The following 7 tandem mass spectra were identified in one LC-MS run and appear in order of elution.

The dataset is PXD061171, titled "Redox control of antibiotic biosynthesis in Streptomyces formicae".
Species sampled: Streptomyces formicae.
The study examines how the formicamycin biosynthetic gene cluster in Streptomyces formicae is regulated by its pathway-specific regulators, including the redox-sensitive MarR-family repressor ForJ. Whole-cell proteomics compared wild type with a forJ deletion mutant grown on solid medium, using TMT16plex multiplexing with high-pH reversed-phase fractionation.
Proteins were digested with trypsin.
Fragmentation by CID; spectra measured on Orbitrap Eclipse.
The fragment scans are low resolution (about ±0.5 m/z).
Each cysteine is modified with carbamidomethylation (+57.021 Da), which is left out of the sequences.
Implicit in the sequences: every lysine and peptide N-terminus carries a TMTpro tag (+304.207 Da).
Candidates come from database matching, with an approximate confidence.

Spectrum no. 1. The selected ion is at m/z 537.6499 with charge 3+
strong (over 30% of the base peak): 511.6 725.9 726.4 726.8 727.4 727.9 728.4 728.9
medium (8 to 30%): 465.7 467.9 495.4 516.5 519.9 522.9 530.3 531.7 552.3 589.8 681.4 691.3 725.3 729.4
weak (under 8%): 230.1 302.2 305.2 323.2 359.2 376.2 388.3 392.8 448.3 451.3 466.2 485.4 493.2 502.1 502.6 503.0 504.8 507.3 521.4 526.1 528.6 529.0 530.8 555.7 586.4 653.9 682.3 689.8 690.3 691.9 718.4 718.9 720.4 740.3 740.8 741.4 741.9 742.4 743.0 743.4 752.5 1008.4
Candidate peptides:
- AARPTEETK [90%]
Calculated mass: 1609.9285 Da
Error: -0.4 ppm
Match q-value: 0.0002
Assignments: 451.3 y1 | 552.3 y2 | 681.4 y3 | 504.8 y6(2+) | 376.2 b1 | 465.7 b6(2+) | 530.3 b7(2+) | 586.4 b3-17 | 531.7 parent-18(3+) | 682.3 y3+i

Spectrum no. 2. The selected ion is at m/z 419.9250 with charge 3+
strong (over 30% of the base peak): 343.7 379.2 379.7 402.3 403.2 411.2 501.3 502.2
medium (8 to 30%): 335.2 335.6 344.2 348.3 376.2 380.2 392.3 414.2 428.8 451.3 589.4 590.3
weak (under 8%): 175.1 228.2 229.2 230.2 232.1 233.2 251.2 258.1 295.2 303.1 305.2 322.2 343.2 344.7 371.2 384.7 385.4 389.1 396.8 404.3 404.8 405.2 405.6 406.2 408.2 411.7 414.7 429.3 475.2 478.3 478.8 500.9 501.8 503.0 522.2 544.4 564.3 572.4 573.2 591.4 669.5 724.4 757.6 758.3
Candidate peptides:
- IGNPAVVQR [99%]
Calculated mass: 1256.7526 Da
Error: +0.5 ppm
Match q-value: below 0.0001
Assignments: 175.1 y1 | 303.1 y2 | 402.3 y3 | 501.3 y4 | 251.2 y4(2+) | 669.5 y6 | 335.6 y6(2+) | 392.3 y7(2+) | 475.2 b2 | 589.4 b3 | 343.7 b4(2+) | 757.6 b5 | 379.2 b5(2+) | 428.8 b6(2+) | 414.2 parent-18(3+)

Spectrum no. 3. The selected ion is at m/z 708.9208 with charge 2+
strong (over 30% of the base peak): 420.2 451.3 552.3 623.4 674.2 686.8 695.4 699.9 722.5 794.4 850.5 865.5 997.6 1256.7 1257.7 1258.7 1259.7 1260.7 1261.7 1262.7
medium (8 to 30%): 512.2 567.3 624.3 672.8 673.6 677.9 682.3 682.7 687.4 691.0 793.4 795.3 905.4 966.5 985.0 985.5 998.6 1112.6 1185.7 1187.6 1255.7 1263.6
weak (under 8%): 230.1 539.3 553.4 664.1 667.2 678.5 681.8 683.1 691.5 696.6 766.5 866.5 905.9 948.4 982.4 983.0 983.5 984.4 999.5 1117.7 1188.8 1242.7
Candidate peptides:
- DFGAVATK [99%]
Calculated mass: 1415.8270 Da
Error: +0.1 ppm
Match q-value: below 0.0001
Assignments: 451.3 y1 | 552.3 y2 | 623.4 y3 | 722.5 y4 | 793.4 y5 | 850.5 y6 | 997.6 y7 | 420.2 b1 | 567.3 b2 | 624.3 b3 | 695.4 b4 | 794.4 b5 | 865.5 b6 | 966.5 b7 | 948.4 b7-18 | 539.3 a2 | 766.5 a5 | 699.9 parent-18(2+) | 553.4 y2+i | 795.3 b5+i | 866.5 b6+i | 998.6 y7+i

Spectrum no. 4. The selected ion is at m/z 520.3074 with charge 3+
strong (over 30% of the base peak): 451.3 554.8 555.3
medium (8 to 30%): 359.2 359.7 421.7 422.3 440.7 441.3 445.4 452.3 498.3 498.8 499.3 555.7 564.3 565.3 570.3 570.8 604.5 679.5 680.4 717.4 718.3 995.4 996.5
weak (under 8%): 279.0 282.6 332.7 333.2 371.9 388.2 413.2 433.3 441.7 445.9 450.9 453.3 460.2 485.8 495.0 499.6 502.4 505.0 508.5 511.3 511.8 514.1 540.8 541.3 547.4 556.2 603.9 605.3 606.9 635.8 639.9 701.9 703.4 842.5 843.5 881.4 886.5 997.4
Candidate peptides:
- GANGIYDIK [99%]
Calculated mass: 1557.9012 Da
Error: -0.5 ppm
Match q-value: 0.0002
Assignments: 451.3 y1 | 564.3 y2 | 282.6 y2(2+) | 679.5 y3 | 842.5 y4 | 421.7 y4(2+) | 604.5 b4 | 717.4 b5 | 359.2 b5(2+) | 440.7 b6(2+) | 995.4 b7 | 555.3 b8(2+) | 452.3 y1+i | 605.3 b4+i | 843.5 y4+i

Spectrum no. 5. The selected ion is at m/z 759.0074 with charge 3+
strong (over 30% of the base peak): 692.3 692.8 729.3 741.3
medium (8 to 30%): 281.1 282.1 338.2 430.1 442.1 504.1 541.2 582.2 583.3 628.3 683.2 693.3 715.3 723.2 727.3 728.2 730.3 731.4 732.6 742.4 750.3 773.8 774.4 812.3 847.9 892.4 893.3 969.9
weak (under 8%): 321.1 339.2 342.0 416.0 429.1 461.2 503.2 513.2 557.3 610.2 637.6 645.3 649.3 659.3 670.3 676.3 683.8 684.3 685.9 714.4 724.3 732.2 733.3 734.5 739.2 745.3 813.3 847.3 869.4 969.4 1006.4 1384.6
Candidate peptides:
- GGETYGGDDNLYFDEYR [90%]
Calculated mass: 2274.0038 Da
Error: -1.5 ppm
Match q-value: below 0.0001
Assignments: 338.2 y2 | 582.2 y4 | 729.3 y5 | 892.4 y6 | 503.2 y7(2+) | 649.3 b4 | 812.3 b5 | 869.4 b6 | 692.3 b11(2+) | 773.8 b12(2+) | 847.9 b13(2+) | 969.9 b15(2+) | 321.1 y2-17 | 683.2 b11-18(2+) | 583.3 y4+i | 730.3 y5+i | 813.3 b5+i

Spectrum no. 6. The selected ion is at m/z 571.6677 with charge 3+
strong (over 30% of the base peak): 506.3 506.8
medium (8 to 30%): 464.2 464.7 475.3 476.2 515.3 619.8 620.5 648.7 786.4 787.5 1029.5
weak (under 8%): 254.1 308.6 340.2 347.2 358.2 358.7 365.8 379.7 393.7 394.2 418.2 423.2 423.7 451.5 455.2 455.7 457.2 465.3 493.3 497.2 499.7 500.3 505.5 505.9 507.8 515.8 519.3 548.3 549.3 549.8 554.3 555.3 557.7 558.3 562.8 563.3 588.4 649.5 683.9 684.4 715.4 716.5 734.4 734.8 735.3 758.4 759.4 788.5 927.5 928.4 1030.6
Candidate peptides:
- DVPVAPELLGATAR [99%]
Calculated mass: 1711.9793 Da
Error: +1.1 ppm
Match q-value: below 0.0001
Assignments: 347.2 y3 | 418.2 y4 | 475.3 y5 | 927.5 y9 | 464.7 y9(2+) | 499.7 y10(2+) | 519.3 b2 | 715.4 b4 | 786.4 b5 | 506.8 b7(2+) | 563.3 b8(2+) | 619.8 b9(2+) | 648.7 b10(2+) | 683.9 b11(2+) | 457.2 y5-18 | 476.2 y5+i | 716.5 b4+i | 787.5 b5+i

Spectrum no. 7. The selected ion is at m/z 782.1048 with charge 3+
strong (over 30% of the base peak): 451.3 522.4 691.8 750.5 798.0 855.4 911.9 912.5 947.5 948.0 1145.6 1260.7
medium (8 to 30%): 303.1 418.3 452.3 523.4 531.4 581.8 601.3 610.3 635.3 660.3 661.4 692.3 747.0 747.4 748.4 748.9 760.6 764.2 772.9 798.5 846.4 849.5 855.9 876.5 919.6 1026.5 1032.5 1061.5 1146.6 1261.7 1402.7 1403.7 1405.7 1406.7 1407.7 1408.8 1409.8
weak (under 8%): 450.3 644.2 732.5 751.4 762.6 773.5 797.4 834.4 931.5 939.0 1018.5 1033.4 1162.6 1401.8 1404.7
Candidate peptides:
- SNADLAGQTGYLVDLAK [99%]
Calculated mass: 2343.2931 Da
Error: -0.2 ppm
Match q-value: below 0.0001
Assignments: 451.3 y1 | 522.4 y2 | 635.3 y3 | 750.5 y4 | 849.5 y5 | 876.5 b6 | 1061.5 b8 | 531.4 b8(2+) | 1162.6 b9 | 581.8 b9(2+) | 610.3 b10(2+) | 691.8 b11(2+) | 748.4 b12(2+) | 798.0 b13(2+) | 855.4 b14(2+) | 911.9 b15(2+) | 947.5 b16(2+) | 732.5 y4-18 | 601.3 b10-18(2+) | 452.3 y1+i | 523.4 y2+i | 751.4 y4+i